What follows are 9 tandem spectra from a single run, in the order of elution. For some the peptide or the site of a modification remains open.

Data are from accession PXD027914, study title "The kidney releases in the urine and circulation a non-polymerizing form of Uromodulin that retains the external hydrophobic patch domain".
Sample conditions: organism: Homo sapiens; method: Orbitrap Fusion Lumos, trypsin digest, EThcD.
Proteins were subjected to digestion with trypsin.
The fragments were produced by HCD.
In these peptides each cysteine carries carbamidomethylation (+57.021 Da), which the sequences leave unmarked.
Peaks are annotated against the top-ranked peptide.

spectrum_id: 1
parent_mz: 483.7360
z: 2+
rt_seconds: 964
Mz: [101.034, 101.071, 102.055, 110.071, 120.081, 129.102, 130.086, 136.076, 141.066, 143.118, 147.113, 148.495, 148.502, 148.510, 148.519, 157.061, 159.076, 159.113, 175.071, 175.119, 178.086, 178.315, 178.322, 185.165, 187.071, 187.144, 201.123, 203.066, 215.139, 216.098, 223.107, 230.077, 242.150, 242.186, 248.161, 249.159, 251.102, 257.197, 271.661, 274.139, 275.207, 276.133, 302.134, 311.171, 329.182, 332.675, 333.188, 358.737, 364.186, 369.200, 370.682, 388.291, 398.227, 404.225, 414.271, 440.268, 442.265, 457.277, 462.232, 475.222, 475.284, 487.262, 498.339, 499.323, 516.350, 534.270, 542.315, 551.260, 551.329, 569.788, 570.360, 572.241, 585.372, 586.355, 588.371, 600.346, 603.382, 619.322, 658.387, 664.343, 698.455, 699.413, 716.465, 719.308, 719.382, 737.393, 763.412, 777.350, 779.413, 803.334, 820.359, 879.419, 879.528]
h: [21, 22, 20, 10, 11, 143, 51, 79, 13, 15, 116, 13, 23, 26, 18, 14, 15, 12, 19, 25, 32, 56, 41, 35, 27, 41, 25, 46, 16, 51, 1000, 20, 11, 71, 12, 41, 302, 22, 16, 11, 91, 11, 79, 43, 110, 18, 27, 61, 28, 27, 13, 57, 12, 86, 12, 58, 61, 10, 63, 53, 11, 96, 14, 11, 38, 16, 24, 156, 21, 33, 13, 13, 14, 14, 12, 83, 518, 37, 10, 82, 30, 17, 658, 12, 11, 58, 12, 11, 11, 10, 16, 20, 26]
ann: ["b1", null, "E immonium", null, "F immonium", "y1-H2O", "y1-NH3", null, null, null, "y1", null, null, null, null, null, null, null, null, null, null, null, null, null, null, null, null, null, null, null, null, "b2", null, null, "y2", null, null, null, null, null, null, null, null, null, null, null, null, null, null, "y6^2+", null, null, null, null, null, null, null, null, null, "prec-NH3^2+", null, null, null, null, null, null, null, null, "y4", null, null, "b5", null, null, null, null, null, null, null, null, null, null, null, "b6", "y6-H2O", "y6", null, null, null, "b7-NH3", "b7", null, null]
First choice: (+43.01)-GEADRFTK - low

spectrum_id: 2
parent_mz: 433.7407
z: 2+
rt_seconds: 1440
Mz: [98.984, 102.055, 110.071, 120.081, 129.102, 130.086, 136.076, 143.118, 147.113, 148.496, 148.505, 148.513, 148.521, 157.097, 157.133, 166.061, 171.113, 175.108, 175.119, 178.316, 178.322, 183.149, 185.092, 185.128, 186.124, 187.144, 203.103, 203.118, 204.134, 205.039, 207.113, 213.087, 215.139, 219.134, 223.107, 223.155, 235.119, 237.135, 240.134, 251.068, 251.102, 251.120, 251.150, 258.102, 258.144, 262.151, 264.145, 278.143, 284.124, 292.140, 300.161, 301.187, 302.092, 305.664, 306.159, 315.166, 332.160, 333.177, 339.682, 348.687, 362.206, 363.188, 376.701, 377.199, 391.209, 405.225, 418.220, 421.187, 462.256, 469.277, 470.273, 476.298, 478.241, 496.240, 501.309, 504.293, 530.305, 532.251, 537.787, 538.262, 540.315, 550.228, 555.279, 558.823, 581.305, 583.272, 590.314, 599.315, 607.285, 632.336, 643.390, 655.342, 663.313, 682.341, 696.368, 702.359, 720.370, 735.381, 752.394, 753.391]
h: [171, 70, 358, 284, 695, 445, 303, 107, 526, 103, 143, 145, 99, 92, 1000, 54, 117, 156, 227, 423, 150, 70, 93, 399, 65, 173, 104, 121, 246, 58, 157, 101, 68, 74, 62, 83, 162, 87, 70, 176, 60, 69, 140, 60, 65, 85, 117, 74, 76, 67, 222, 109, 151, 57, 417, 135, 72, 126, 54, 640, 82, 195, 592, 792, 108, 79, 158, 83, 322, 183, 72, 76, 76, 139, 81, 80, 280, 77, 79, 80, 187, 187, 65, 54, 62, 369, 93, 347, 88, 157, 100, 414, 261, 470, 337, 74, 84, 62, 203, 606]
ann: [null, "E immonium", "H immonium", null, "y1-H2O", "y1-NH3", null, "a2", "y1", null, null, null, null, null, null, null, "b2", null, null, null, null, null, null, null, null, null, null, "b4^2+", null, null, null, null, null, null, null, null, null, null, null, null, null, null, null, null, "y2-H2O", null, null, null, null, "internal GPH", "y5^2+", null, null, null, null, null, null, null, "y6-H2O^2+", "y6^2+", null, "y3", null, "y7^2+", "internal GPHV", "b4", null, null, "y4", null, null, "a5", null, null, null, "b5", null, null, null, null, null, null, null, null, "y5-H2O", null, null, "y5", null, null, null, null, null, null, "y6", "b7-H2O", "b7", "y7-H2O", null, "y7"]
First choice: LGPHVSEK - high

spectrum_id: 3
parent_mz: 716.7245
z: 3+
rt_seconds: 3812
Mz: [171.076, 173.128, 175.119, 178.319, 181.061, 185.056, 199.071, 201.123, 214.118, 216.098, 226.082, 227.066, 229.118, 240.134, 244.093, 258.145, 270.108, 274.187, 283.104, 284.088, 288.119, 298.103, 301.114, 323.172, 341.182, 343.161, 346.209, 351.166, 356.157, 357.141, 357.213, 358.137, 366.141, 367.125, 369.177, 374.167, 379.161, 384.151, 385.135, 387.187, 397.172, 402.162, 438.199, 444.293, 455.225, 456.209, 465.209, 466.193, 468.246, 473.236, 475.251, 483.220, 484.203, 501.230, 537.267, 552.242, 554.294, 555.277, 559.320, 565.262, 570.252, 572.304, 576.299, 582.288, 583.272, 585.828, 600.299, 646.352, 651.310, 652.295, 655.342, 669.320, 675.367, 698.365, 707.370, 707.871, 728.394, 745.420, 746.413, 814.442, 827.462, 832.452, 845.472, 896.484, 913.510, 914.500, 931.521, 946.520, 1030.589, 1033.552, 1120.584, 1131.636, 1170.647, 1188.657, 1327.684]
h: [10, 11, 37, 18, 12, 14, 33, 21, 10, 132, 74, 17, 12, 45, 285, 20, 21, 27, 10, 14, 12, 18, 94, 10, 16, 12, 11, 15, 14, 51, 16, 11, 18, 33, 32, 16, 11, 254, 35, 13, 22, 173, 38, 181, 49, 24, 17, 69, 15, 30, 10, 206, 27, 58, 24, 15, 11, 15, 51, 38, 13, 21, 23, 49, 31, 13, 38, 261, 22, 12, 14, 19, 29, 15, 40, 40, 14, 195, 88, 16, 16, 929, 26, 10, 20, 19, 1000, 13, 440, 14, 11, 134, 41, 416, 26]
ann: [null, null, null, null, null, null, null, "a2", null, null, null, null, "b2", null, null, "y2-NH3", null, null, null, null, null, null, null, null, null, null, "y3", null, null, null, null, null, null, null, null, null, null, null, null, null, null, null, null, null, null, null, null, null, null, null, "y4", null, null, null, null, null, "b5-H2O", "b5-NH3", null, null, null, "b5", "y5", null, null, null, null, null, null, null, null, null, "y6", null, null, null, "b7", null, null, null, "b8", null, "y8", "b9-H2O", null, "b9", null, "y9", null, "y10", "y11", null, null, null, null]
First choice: VETNKGVVSLSSTVAVTEAQK at M+1 - fairly high

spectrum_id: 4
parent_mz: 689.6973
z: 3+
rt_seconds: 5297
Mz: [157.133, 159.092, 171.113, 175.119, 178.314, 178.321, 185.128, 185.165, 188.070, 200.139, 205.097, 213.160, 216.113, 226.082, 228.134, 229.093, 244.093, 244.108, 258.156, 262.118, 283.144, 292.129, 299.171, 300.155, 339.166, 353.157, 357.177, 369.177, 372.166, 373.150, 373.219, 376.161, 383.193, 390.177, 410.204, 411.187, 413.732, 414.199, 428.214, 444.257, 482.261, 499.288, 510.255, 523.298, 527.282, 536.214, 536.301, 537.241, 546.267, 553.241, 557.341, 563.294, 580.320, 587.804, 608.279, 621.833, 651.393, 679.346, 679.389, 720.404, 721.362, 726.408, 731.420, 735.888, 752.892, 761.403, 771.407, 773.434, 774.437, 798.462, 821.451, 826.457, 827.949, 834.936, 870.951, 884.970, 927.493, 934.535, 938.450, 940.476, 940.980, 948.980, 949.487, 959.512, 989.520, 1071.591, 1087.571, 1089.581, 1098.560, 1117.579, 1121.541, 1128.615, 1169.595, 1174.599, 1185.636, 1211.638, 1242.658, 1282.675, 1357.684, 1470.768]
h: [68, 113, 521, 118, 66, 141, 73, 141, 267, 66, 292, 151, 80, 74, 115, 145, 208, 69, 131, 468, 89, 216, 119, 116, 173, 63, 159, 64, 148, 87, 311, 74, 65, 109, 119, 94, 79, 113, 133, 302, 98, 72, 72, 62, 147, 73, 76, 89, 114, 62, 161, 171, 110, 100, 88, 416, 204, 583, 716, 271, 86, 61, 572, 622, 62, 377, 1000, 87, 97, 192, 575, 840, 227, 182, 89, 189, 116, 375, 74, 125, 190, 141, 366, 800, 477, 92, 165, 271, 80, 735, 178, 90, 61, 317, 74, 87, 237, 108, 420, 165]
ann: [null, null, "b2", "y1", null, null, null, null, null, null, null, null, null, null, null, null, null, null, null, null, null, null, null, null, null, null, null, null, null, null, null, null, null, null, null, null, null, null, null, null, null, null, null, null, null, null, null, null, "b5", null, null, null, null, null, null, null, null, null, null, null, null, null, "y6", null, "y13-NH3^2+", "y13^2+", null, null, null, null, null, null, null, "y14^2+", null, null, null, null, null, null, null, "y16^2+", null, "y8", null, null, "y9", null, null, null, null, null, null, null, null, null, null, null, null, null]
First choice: AVNNFPISHQPMPAQFIR - medium

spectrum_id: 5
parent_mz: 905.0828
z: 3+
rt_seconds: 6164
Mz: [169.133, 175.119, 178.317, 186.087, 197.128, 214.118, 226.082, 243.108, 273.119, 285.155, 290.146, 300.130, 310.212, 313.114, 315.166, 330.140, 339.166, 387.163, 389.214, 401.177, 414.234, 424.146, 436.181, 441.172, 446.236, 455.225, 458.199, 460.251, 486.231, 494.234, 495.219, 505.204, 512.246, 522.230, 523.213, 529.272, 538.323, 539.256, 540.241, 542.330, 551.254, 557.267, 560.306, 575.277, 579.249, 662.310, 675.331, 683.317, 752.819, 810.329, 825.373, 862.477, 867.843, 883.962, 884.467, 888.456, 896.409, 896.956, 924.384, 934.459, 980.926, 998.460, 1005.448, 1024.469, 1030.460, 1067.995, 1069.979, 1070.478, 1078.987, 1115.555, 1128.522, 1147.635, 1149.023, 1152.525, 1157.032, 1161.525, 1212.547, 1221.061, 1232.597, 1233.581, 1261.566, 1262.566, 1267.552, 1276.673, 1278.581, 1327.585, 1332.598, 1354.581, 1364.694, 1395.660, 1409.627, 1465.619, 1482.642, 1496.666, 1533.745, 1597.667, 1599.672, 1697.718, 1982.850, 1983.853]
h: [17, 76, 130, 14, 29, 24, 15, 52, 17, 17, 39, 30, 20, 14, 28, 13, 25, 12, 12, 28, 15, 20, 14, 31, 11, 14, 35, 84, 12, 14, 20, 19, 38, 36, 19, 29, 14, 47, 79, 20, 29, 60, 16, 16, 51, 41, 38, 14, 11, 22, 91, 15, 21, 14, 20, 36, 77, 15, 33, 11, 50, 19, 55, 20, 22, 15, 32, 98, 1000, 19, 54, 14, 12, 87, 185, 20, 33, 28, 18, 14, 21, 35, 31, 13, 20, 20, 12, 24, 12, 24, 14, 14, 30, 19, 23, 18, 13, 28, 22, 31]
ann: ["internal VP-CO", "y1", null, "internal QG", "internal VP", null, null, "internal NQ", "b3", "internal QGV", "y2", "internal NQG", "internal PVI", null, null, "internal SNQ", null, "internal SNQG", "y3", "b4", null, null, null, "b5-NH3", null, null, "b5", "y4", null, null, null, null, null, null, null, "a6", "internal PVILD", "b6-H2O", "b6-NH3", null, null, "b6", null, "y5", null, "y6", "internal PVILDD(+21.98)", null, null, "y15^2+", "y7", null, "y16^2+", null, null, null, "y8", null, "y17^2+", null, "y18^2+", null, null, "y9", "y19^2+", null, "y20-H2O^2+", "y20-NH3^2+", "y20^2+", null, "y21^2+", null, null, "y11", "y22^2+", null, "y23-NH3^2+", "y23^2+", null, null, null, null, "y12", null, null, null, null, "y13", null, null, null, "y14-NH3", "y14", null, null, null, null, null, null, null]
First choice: ASNQGVPVILDDQSDAGQAYSDAVDR and a sodium ion in place of a proton (+21.982 Da), position not fixed by the fragments - fairly high

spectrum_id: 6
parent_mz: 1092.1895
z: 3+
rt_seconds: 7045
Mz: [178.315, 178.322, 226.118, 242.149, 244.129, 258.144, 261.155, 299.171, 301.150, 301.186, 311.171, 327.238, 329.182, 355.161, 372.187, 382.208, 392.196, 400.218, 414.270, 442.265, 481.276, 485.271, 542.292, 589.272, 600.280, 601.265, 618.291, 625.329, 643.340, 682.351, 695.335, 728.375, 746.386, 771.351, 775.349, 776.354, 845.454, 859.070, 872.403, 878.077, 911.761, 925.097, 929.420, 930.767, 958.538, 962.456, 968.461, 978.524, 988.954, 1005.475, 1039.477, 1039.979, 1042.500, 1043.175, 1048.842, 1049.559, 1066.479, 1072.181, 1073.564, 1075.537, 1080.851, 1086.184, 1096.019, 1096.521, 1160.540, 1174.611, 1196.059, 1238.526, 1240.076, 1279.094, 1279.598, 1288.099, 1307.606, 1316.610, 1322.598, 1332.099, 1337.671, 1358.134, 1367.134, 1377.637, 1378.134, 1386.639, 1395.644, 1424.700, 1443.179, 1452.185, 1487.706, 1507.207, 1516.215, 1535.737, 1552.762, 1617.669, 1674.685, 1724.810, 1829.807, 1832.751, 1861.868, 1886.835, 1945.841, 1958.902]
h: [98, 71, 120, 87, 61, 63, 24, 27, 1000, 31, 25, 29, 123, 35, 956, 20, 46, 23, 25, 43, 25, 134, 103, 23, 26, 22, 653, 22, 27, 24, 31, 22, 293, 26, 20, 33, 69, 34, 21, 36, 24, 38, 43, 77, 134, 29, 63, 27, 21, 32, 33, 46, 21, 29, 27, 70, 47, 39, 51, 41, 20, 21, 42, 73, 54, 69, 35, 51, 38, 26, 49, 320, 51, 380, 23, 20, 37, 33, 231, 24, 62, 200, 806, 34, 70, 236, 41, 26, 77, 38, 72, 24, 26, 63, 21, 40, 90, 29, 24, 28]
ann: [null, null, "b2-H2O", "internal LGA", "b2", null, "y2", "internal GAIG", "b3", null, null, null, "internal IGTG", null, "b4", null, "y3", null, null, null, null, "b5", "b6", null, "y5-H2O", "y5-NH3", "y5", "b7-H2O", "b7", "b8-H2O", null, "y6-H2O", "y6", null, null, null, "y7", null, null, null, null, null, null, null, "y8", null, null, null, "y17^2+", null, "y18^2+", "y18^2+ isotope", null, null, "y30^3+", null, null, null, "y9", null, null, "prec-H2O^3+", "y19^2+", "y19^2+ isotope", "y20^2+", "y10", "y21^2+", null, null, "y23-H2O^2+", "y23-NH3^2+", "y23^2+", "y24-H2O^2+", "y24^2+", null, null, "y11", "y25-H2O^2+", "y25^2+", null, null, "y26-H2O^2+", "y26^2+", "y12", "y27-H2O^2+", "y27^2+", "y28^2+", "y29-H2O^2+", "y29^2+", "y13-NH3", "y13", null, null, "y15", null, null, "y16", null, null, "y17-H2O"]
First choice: (+43.01)-SLGAIGTGPSAELTDHGDQSYTDLVKPEMNK - fairly high

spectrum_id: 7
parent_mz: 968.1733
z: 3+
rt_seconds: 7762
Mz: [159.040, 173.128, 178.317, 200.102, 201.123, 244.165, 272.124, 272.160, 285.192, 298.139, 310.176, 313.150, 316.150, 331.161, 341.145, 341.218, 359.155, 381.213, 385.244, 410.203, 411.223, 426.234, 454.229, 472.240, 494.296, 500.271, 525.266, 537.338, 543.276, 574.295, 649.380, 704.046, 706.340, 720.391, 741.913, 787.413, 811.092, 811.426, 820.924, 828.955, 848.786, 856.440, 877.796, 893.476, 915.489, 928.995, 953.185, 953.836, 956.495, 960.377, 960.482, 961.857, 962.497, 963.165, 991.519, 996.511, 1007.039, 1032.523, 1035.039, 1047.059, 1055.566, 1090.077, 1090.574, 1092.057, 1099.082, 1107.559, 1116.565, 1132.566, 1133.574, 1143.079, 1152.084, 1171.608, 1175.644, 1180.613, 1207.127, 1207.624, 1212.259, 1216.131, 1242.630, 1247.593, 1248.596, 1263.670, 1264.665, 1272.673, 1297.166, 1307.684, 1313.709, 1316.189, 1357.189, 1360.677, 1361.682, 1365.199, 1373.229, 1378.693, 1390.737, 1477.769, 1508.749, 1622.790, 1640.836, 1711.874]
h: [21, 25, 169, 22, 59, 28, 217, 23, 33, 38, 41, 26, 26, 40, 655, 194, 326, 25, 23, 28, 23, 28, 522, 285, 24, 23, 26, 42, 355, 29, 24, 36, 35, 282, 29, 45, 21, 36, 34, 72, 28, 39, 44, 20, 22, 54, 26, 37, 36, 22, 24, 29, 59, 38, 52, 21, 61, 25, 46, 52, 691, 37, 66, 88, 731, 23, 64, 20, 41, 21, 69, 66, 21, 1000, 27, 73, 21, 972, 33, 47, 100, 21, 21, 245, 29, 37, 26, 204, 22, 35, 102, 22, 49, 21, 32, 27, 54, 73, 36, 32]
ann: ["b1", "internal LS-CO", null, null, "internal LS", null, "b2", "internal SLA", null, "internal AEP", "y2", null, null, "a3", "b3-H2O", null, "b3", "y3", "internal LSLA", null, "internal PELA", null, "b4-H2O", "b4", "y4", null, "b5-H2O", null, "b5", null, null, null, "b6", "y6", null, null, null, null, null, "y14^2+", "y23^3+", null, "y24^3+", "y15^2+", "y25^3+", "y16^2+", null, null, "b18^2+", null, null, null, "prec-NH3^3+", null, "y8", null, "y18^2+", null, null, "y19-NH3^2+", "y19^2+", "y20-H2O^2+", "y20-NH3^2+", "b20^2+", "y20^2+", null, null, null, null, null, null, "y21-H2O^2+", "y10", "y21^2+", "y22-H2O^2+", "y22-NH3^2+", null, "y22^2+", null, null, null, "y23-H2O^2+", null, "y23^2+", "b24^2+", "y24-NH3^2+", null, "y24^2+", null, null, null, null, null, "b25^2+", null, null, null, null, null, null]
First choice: (+43.01)-DLSLAYSPGVAEPVREIARDPELAYK - fairly high

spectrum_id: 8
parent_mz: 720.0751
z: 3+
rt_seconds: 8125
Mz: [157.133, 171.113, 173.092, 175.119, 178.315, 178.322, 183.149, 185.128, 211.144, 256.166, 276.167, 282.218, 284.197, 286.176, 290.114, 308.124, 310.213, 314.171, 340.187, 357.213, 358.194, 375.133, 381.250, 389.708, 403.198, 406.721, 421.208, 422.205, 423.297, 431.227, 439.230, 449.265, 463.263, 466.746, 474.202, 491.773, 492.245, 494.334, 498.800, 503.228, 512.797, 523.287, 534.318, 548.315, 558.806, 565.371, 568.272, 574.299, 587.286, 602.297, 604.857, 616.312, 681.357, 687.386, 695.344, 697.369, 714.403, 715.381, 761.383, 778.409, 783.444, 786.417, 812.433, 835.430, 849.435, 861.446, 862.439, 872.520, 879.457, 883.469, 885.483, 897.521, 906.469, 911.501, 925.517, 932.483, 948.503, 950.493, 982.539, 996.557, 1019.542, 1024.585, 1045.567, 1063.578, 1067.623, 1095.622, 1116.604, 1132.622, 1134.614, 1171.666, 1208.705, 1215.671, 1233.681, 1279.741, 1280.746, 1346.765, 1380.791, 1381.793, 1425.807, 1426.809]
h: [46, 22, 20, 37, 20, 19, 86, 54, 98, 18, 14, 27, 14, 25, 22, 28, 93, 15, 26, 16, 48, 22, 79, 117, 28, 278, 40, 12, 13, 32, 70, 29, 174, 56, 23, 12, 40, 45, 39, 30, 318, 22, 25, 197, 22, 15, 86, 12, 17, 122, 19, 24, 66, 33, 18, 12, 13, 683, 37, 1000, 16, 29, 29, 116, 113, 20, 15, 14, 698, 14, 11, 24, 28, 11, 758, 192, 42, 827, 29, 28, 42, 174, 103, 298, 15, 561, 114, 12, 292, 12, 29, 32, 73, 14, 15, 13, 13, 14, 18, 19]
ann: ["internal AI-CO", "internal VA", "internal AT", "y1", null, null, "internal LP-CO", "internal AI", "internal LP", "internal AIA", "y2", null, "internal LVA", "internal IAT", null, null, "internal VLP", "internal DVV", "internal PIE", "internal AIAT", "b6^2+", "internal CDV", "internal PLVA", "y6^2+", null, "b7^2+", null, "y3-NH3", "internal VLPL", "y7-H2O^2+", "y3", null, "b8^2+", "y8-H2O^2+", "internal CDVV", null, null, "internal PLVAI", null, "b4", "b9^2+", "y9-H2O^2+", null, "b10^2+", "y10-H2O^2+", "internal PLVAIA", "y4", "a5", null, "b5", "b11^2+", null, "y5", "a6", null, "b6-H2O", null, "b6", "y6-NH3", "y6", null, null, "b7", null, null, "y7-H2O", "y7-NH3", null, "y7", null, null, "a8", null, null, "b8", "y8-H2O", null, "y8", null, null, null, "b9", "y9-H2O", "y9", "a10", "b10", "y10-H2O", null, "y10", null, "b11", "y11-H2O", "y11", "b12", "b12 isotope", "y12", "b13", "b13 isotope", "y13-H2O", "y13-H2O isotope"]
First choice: KCDVVLPLVAIATPIEYTR - fairly high

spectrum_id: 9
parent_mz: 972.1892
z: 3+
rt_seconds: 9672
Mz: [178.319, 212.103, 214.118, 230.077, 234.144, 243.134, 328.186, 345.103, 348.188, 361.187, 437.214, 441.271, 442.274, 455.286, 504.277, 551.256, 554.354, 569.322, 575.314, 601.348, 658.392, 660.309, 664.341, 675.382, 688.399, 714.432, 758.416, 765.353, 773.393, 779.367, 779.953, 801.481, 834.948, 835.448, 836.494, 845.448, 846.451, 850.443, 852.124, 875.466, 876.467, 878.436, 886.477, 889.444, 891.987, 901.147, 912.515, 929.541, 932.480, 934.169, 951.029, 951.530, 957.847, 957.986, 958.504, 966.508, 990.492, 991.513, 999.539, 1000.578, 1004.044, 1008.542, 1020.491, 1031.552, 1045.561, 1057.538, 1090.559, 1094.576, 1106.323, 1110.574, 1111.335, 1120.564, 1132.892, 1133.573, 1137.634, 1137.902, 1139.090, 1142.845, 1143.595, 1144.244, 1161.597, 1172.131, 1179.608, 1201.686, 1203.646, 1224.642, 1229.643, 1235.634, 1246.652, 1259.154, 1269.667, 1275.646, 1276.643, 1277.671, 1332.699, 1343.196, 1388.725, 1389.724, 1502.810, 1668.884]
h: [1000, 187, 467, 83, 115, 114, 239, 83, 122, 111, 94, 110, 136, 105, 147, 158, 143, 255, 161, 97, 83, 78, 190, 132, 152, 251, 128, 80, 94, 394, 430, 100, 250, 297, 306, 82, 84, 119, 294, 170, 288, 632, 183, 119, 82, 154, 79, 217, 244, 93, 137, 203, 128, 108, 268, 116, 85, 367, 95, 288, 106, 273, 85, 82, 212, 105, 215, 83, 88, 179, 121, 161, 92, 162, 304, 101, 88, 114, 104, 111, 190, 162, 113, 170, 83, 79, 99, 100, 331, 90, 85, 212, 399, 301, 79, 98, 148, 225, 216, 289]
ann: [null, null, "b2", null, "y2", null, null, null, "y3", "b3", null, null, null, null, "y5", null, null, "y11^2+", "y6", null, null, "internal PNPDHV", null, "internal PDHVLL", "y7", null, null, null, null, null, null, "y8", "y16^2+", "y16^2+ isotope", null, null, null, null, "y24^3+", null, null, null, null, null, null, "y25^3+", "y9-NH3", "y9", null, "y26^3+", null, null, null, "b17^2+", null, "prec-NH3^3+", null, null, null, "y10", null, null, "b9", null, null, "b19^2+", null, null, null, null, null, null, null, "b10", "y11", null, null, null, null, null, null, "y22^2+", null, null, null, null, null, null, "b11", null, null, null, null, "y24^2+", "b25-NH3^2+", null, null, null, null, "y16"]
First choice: (+43.01)-AVFPNPDHVLLPGMFVHAQLLAGVNSK - medium